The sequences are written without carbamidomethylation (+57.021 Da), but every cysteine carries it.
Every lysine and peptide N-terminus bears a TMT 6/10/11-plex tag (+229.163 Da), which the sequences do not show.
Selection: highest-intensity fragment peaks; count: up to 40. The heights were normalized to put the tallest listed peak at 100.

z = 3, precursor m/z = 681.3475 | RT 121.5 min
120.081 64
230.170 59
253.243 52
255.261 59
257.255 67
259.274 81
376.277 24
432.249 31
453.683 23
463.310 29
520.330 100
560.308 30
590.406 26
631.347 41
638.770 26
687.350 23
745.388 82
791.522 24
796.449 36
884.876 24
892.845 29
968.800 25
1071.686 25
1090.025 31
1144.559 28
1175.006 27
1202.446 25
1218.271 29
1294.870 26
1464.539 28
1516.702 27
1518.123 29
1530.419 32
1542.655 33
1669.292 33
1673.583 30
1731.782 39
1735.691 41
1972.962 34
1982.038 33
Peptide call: MAQANLDGTDFEGSK (confidence 0.99)
Mods: only the fixed ones
Theoretical neutral mass: 2041.0192 Da
Intensity explained: 33%
Bond coverage: 8 of 14
Precursor neutral mass: 2041.021 Da
Residues whose order the peaks leave open: M1-A2, L6-D10, F11-E12
Explained peaks:
F immonium: 120.08
cleaved tag: 230.17
y(1): 376.28
b(2): 432.25
y(2): 463.31
y(3): 520.33
b(3): 560.31
b(4): 631.35
b(5): 745.39
y(5): 796.45

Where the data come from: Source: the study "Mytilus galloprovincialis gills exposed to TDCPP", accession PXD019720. Organism of origin: Mytilus galloprovincialis. Recorded for this sample: run type: fraction series; material: gills; mixed conditions: control, solvent control (acetone) and TDCPP 10 µg/L at 7 and 28 days; extract: high pH reversed-phase peptide fraction; fraction: fraction 3. The proteins underwent trypsin digestion. The experiment used LTQ Orbitrap Elite as its mass spectrometer.